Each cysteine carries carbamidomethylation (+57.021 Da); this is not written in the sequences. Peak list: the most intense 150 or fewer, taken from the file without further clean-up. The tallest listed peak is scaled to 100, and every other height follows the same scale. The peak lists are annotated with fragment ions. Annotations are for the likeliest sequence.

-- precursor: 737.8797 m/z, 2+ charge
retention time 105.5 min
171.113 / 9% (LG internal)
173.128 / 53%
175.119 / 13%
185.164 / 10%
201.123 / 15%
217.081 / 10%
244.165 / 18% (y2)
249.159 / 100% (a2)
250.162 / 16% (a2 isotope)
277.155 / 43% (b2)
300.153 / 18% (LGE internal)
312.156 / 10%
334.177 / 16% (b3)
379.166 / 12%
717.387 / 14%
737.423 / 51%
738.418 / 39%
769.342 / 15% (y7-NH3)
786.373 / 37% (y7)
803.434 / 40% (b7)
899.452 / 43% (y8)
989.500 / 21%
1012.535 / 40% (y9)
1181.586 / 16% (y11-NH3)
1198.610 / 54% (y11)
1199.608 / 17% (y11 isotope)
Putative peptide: YLGELLNNGQEPK
Conf.: 99%
Other possibilities: n/a
PTMs: none
Molecular formula: C65H103N17O22
Monoisotopic mass: 1473.7464 Da
Intensity explained: 66%
Organism: Pseudomonas aeruginosa
Neutral mass: 1473.745 Da

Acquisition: Sample source (organism): Pseudomonas aeruginosa PAO1. Sample details: material: cells; medium: M9 minimal medium; time: 16 h (mid-log phase). The protein sample was treated with trypsin for digestion. The spectra were recorded on Q Exactive.